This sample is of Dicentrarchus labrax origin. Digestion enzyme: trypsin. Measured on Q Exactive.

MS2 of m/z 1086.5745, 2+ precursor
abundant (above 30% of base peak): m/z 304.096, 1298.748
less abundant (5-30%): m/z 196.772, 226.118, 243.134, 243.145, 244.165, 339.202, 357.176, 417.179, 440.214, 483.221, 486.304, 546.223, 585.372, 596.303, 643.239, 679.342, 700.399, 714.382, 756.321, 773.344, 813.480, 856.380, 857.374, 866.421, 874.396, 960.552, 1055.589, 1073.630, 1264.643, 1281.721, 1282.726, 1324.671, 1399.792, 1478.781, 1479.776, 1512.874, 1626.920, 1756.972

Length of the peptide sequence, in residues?
The peptide is 19 residues long.

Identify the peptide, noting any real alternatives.
#1 DGMLENLTPQLFLDVNKPK [very high, 99%]

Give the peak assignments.
int. PQ 226.118, int. LE 243.134, int. NK 243.145, y2 244.165, b3 304.096, int. PQL 339.202, int. LEN 357.176, b4 417.179, y4 486.304, b5 546.223, y5 585.372, b6-17 643.239, y6 700.399, int. PQLFLD 714.382, b7-17 756.321, b7 773.344, y7 813.480, b8-18 856.380, b8-17 857.374, b8 874.396, y8 960.552, y9 1073.630, y11-17 1281.721, y11-17 M+1 1282.726, y11 1298.748, y12 1399.792, y13 1512.874, y14 1626.920